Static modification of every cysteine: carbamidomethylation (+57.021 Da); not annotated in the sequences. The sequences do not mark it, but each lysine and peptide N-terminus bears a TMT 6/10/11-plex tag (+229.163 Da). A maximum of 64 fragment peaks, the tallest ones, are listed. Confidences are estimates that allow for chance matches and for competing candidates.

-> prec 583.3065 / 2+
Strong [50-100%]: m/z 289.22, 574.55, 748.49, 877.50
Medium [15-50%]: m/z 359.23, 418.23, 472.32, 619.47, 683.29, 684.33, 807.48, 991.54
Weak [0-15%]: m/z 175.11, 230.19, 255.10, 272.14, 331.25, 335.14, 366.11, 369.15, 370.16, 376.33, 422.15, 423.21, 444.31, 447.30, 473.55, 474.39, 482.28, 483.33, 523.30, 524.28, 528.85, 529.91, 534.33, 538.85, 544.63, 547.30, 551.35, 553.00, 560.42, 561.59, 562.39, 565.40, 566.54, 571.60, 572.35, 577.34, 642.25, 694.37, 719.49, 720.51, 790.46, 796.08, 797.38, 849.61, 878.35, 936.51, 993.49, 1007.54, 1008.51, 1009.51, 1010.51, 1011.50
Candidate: ELFEENR - 99%
Modifications: only the fixed ones
Molecular formula: C48[13C]4H81N12[15N]O17
Theoretical neutral mass: 1164.5978 Da
Mass error: +0.6 ppm
Bond coverage: 6 of 6
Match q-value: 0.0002
Protein: Protein TASOR (TASOR, Q9UK61)
Location: 621-627
Protein's organism: Homo sapiens
Ions assigned:
ion	m/z
b5	877.50
parent-H2O++	574.55
y2	289.22
b4	748.49
y3	418.23
b3	619.47
y6	807.48
b6	991.54
b2	472.32
b1	359.23
y2-NH3	272.14
y5	694.37
y4	547.30
a4	720.51
b5 13C	878.35
y6-NH3	790.46
y1	175.11
a1	331.25
a2	444.31

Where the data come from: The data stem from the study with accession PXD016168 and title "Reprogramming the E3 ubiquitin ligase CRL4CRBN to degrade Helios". The sample under study is from Homo sapiens. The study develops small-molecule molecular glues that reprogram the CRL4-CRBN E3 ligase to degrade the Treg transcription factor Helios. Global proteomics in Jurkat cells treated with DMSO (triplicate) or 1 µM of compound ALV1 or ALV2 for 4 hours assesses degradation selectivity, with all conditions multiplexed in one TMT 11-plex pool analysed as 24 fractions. Urea lysis, reduction/alkylation, methanol/chloroform precipitation, LysC/trypsin digestion, TMT 11-plex labelling, high-pH reversed-phase fractionation into 24 pooled fractions; nanoLC 190 min gradient on Orbitrap Fusion Lumos. Conditions of this sample: run type: fraction series; strain: Jurkat; material: cells; health: T-cell acute lymphoblastic leukemia cell line; time: 4 hours; tmt channels: vehicle (DMSO) x3, ALV1 1 µM, ALV2 1 µM; fraction: 16. Digest: trypsin. The fragmentation method was CID, and the measurements were made on Orbitrap Fusion Lumos. MS2 resolution: low (0.5 m/z tolerance).